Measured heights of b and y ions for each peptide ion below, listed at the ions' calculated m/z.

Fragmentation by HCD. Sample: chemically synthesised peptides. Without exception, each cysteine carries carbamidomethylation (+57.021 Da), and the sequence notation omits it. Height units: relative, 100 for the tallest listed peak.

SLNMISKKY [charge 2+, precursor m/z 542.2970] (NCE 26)
BEGIN PEAKS
(883.471 100%) (y(7))
(442.239 96%) (y(7)^2+)
(638.387 52%) (y(5))
(201.123 47%) (b(2))
(525.303 47%) (y(4))
(315.166 43%) (b(3))
(769.428 40%) (y(6))
(446.207 33%) (b(4))
(182.081 27%) (y(1))
(310.176 23%) (y(2))
(498.781 20%) (y(8)^2+)
(451.760 18%) (b(8)^2+)
(902.513 16%) (b(8))
(559.291 9%) (b(5))
(438.271 9%) (y(3))
(774.418 6%) (b(7))
(646.323 4%) (b(6))
END PEAKS

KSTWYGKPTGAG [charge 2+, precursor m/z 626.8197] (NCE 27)
BEGIN PEAKS
(402.198 100%) (y(5))
(750.378 84%) (y(8))
(587.315 80%) (y(7))
(1124.537 71%) (y(11))
(851.441 53%) (b(7))
(589.304 53%) (b(11)^2+)
(1037.505 47%) (y(10))
(936.457 43%) (y(9))
(666.325 36%) (b(5))
(216.134 27%) (b(2))
(503.261 26%) (b(4))
(553.785 15%) (b(10)^2+)
(723.346 14%) (b(6))
(525.274 13%) (b(9)^2+)
(317.182 13%) (b(3))
(530.293 12%) (y(6))
(305.146 7%) (y(4))
(1049.542 6%) (b(9))
(159.095 5%) (imm(W))
(204.098 5%) (y(3))
(474.751 4%) (b(8)^2+)
(147.076 3%) (y(2))
(948.494 3%) (b(8))
(468.732 3%) (y(9)^2+)
(519.256 2%) (y(10)^2+)
(562.772 1%) (y(11)^2+)
END PEAKS

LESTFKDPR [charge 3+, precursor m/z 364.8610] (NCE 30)
BEGIN PEAKS
(272.172 100%) (y(2))
(175.119 18%) (y(1))
(515.294 16%) (y(4))
(662.362 9%) (y(5))
(387.199 7%) (y(3))
(331.685 6%) (y(5)^2+)
(763.410 4%) (y(6))
(425.725 4%) (y(7)^2+)
(243.134 4%) (b(2))
(490.246 3%) (y(8)^2+)
(258.150 3%) (y(4)^2+)
(382.208 2%) (y(6)^2+)
(850.442 1%) (y(7))
END PEAKS

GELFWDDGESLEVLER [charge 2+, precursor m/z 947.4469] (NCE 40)
BEGIN PEAKS
(187.071 100%) (b(2))
(1031.537 97%) (y(9))
(1261.591 69%) (y(11))
(175.119 67%) (y(1))
(300.155 62%) (b(3))
(1146.564 59%) (y(10))
(845.473 53%) (y(7))
(516.314 38%) (y(4))
(1447.670 36%) (y(12))
(417.246 28%) (y(3))
(645.357 19%) (y(5))
(304.162 15%) (y(2))
(758.441 13%) (y(6))
(974.515 12%) (y(8))
(1594.738 6%) (y(13))
(633.303 5%) (b(5))
(447.224 2%) (b(4))
END PEAKS

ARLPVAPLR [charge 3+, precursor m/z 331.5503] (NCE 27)
BEGIN PEAKS
(385.256 100%) (y(3))
(341.230 93%) (b(3))
(537.351 47%) (b(5))
(456.293 46%) (y(4))
(193.132 31%) (y(3)^2+)
(175.119 25%) (y(1))
(288.203 15%) (y(2))
(228.146 11%) (b(2))
(219.645 7%) (b(4)^2+)
(608.388 6%) (b(6))
(438.282 5%) (b(4))
(555.361 4%) (y(5))
(228.650 3%) (y(4)^2+)
(171.118 1%) (b(3)^2+)
(304.698 1%) (b(6)^2+)
(269.179 1%) (b(5)^2+)
(326.711 1%) (y(6)^2+)
(461.303 1%) (y(8)^2+)
(652.414 1%) (y(6))
END PEAKS

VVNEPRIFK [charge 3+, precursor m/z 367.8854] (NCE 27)
BEGIN PEAKS
(660.419 100%) (y(5))
(452.256 86%) (y(7)^2+)
(501.790 81%) (y(8)^2+)
(330.713 29%) (y(5)^2+)
(903.505 20%) (y(7))
(789.462 17%) (y(6))
(199.144 14%) (b(2))
(147.113 13%) (y(1))
(294.181 6%) (y(2))
(395.235 6%) (y(6)^2+)
(313.187 2%) (b(3))
(563.366 2%) (y(4))
(478.272 1%) (b(8)^2+)
END PEAKS